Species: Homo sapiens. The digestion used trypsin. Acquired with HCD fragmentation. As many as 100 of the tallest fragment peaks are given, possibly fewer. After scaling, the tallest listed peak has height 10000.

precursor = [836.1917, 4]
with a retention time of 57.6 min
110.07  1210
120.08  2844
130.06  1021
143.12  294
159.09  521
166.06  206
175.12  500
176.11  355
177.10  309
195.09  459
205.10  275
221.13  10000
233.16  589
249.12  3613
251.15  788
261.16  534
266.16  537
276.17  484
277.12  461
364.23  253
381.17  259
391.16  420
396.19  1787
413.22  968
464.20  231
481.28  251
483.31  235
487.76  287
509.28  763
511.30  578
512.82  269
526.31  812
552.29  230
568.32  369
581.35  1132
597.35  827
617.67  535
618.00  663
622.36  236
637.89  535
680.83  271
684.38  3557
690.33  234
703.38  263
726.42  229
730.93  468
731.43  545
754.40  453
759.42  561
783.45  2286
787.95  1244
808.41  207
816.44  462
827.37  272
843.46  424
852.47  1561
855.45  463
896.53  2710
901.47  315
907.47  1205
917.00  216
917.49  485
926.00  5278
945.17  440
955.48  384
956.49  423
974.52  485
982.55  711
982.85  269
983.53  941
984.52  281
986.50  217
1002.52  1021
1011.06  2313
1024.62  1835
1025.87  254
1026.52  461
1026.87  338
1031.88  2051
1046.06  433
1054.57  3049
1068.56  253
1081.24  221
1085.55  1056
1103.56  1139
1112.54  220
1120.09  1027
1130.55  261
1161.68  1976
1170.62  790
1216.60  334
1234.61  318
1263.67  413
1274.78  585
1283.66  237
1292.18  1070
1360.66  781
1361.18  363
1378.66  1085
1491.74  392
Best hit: TFFIIHGWTMSGIFENWLHKLVSALHTR (confidence 99%)
PTMs: none
Monoisotopic mass: 3340.7332 Da
Matched intensity: 88%
Backbone bonds with an ion: 26 of 27
Source protein: Endothelial lipase (LIPG, Q9Y5X9)
Protein positions: 85-112
Organism: Homo sapiens
Measured neutral mass: 3340.738 Da
Fragment annotation: y1 175.12; y2 276.17; y3 413.22; y4 526.31; y4+++ 176.11; y5 597.35; y6 684.38; y7 783.45; y8 896.53; y9 1024.62; y9++ 512.82; y10 1161.68; y10++ 581.35; y11 1274.78; y11++ 637.89; y12++ 730.93; y13++ 787.95; y14++ 852.47; y15++ 926.00; y15+++ 617.67; y16++ 982.55; y17++ 1011.06; y18++ 1054.57; y18+++ 703.38; y19++ 1120.09; y20++ 1170.62; y22++ 1292.18; y23+++ 907.47; y24+++ 945.17; y25+++ 982.85; y26+++ 1031.88; b2 249.12; b3 396.19; b4 509.28; b5 622.36; b6 759.42; b7 816.44; b8 1002.52; b9 1103.56; b9++ 552.29; b10 1234.61; b12 1378.66; b13 1491.74; y14-H2O++ 843.46; y15-H2O++ 917.00; y15-NH3++ 917.49; y18-NH3++ 1046.06; y22-NH3++ 1283.66; b8-H2O 984.52; b9-H2O 1085.55; b10-H2O 1216.60; b12-H2O++ 680.83; a2 221.13; a4 481.28; a8 974.52; int HG 195.09; int FI-CO 233.16; int IH 251.15; int FI 261.16; int HK 266.16; int FE 277.12; int IIH 364.23; int HGW 381.17; int FEN 391.16; int FIIH 511.30; imm(H) 110.07; imm(F) 120.08; imm(W) 159.09; y15+++ isotope 618.00; y12++ isotope 731.43